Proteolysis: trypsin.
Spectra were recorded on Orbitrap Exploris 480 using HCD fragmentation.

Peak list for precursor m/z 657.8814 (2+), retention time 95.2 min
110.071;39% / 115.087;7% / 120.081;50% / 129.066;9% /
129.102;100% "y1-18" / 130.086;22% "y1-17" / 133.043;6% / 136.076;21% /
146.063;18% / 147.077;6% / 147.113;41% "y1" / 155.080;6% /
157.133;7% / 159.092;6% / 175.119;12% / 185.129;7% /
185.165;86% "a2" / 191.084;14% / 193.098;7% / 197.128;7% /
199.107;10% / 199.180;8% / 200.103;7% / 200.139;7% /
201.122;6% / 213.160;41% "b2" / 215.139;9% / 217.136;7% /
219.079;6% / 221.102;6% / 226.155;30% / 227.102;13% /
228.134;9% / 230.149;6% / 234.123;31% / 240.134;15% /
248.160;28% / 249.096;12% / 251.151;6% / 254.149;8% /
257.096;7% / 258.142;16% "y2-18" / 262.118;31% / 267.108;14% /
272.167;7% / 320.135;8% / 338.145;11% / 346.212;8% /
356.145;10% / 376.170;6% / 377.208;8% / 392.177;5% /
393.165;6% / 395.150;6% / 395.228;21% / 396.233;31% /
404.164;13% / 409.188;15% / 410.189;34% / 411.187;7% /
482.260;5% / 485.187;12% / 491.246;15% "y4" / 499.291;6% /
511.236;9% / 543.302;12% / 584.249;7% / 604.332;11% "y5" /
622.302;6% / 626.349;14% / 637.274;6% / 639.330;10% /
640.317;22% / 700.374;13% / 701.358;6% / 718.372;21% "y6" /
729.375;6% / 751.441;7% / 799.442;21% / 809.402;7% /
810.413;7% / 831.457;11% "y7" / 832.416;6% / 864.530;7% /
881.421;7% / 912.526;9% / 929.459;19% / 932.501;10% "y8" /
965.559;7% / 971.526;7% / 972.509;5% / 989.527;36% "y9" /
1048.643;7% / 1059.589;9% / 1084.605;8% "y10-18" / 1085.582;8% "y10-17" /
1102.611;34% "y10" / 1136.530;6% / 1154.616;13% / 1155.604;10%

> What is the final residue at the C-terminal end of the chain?
Lysine, K.

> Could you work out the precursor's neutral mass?
Mass (neutral) 1313.748 Da, computed as (m/z − 1.00728) × 2.

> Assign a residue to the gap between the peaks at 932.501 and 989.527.
The peaks are 57.026 apart, matching glycine (G) with residue mass 57.021.

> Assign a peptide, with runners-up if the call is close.
1. VILGTLNLNTEK [99%]

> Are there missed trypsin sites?
Missed sites: 0.

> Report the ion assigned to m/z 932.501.
The annotation at m/z 932.501 is y8, which stands for the last 8 residues (TLNLNTEK), charge 1+.